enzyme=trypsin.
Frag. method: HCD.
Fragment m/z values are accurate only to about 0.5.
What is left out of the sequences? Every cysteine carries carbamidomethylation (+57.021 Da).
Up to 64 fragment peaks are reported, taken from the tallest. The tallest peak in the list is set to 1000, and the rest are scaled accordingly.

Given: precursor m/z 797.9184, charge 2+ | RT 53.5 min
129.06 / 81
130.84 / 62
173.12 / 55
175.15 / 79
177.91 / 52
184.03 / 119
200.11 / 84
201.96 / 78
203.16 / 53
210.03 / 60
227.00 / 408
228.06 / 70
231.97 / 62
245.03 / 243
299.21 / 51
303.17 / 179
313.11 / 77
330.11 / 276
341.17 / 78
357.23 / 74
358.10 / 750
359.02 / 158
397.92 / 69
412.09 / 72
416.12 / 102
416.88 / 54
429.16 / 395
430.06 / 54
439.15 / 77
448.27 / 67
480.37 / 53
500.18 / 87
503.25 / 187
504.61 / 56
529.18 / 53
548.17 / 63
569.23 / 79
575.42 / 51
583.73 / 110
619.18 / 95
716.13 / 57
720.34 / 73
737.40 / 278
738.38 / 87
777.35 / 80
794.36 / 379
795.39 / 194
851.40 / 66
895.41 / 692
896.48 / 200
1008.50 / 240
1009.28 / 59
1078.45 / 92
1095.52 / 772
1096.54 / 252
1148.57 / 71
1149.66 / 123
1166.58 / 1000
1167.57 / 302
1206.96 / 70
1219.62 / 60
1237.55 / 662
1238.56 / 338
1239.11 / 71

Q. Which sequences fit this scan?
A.
1) (+43.01)-SNLAASLTGPHSIAGR (very likely, 90%)

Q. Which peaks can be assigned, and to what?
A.
b1 130.84
y1 175.15
b2-H2O 227.00
y2 231.97
b2 245.03
y3 303.17
a3 330.11
b3-NH3 341.17
b3 358.10
b3 M+1 359.02
b4-NH3 412.09
y4 416.12
b4 429.16
b4 M+1 430.06
y9-H2O^2 439.15
y9^2 448.27
b5 500.18
y5 503.25
y11^2 548.17
b6-H2O 569.23
y12^2 583.73
y13^2 619.18
y7-NH3 720.34
y7 737.40
y7 M+1 738.38
y8-NH3 777.35
y8 794.36
y8 M+1 795.39
y9 895.41
y9 M+1 896.48
y10 1008.50
y11-NH3 1078.45
y11 1095.52
y11 M+1 1096.54
y12-H2O 1148.57
y12 1166.58
y12 M+1 1167.57
y13-H2O 1219.62
y13 1237.55
y13 M+1 1238.56

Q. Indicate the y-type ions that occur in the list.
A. y1, y2, y3, y4, y5, y7, y8, y9, y10, y11, y12 and y13.

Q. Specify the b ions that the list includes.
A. b1, b2, b3, b4 and b5.